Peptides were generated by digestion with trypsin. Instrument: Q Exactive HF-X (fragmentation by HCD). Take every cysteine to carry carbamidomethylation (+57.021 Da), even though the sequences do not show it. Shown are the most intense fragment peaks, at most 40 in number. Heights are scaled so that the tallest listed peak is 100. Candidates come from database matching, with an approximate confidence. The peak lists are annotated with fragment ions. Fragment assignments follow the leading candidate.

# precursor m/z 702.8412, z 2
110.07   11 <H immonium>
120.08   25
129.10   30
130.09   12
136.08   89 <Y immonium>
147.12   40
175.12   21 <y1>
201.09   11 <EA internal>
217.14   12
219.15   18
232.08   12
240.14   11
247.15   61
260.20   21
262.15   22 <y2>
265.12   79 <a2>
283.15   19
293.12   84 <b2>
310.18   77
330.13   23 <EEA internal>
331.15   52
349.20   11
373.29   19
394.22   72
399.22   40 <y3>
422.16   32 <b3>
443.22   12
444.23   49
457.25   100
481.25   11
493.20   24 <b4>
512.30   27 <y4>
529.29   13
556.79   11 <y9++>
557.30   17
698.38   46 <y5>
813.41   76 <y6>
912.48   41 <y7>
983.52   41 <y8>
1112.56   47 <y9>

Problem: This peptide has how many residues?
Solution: 11 amino acid residues.

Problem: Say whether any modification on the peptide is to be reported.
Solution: No, nothing to report.

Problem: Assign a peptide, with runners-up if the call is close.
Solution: YEEAVDWIHSR
ID confidence: near certain, 99%
Lower-ranked matches: none in contention